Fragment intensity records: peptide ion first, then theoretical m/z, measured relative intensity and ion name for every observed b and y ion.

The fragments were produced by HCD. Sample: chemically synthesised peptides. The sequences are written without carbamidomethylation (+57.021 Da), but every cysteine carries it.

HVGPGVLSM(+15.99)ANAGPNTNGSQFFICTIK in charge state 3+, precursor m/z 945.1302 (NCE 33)
BEGIN PEAKS
147.113 (66) = y1+
237.135 (64) = b2+
260.197 (31) = y2+
330.695 (16) = b7++
361.245 (39) = y3+
483.247 (26) = b10++
540.269 (17) = b11++
547.299 (95) = b6+
575.787 (44) = b12++
660.383 (86) = b7+
747.415 (33) = b8+
894.450 (31) = b9+
965.487 (39) = b10+
1079.530 (52) = b11+
1143.587 (60) = y9+
1150.567 (88) = b12+
1200.608 (97) = y10+
1207.589 (100) = b13+
1344.139 (98) = b26++
1418.685 (28) = b15+
END PEAKS

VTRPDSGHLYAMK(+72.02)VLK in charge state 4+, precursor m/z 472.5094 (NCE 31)
BEGIN PEAKS
147.113 (25) = y1+
180.136 (1) = y3++
201.123 (100) = b2+
260.197 (5) = y2+
357.182 (1) = b7++
357.224 (3) = b3+
359.265 (4) = y3+
411.234 (1) = y10+++
425.712 (10) = b8++
454.277 (3) = b4+
482.254 (1) = b9++
559.381 (5) = y4+
563.786 (3) = b10++
596.654 (7) = y15+++
656.336 (5) = b6+
659.863 (2) = y11++
664.824 (1) = b12++
690.422 (3) = y5+
713.358 (2) = b7+
761.459 (8) = y6+
764.882 (3) = b13++
814.417 (2) = b14++
850.417 (1) = b8+
924.522 (9) = y7+
963.501 (1) = b9+
1037.606 (1) = y8+
END PEAKS

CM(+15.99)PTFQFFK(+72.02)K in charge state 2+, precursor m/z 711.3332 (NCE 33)
BEGIN PEAKS
147.113 (18) = y1+
347.229 (24) = y2+
494.297 (15) = y3+
557.800 (6) = y8++
631.318 (3) = y9++
641.366 (17) = y4+
769.424 (6) = y5+
916.493 (17) = y6+
1017.540 (12) = y7+
1114.593 (100) = y8+
END PEAKS

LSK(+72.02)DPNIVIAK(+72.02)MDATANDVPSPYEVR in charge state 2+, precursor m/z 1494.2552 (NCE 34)
BEGIN PEAKS
175.119 (10) = y1+
201.123 (1) = b2+
274.187 (16) = y2+
401.239 (3) = b3+
403.230 (4) = y3+
516.266 (20) = b4+
613.319 (1) = b5+
663.346 (19) = y5+
727.362 (15) = b6+
750.378 (6) = y6+
840.446 (18) = b7+
847.431 (100) = y7+
939.515 (14) = b8+
946.499 (60) = y8+
1052.599 (5) = b9+
1061.526 (10) = y9+
1123.636 (4) = b10+
1175.569 (14) = y10+
1246.606 (16) = y11+
1323.752 (2) = b11+
1347.654 (15) = y12+
1418.691 (23) = y13+
1533.718 (21) = y14+
1664.758 (21) = y15+
1864.875 (14) = y16+
1935.912 (19) = y17+
END PEAKS

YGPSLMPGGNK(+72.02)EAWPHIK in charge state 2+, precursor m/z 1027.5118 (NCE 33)
BEGIN PEAKS
147.113 (14) = y1+
260.197 (22) = y2+
397.256 (17) = y3+
494.309 (95) = y4+
518.261 (15) = b5+
649.301 (10) = b6+
703.365 (13) = y12++
751.425 (13) = y6+
1308.670 (11) = y11+
1405.722 (100) = y12+
1536.763 (16) = y13+
END PEAKS

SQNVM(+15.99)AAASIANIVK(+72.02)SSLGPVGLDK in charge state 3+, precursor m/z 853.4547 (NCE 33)
BEGIN PEAKS
147.113 (8) = y1+
216.098 (27) = b2+
262.140 (22) = y2+
330.141 (18) = b3+
343.198 (2) = y7++
375.224 (7) = y3+
429.209 (14) = b4+
432.245 (47) = y4+
486.772 (1) = y10++
531.314 (3) = y5+
576.245 (11) = b5+
586.830 (3) = y11++
628.366 (45) = y6+
636.364 (1) = y12++
647.282 (11) = b6+
685.388 (100) = y7+
718.319 (17) = b7+
789.356 (20) = b8+
798.472 (28) = y8+
876.388 (16) = b9+
885.504 (37) = y9+
956.541 (1) = y19++
972.536 (79) = y10+
989.472 (6) = b10+
1060.509 (8) = b11+
1092.570 (1) = b22++
1172.652 (56) = y11+
1174.552 (10) = b12+
1271.721 (38) = y12+
1287.636 (10) = b13+
1384.805 (3) = y13+
1386.705 (4) = b14+
1498.848 (4) = y14+
1569.885 (3) = y15+
END PEAKS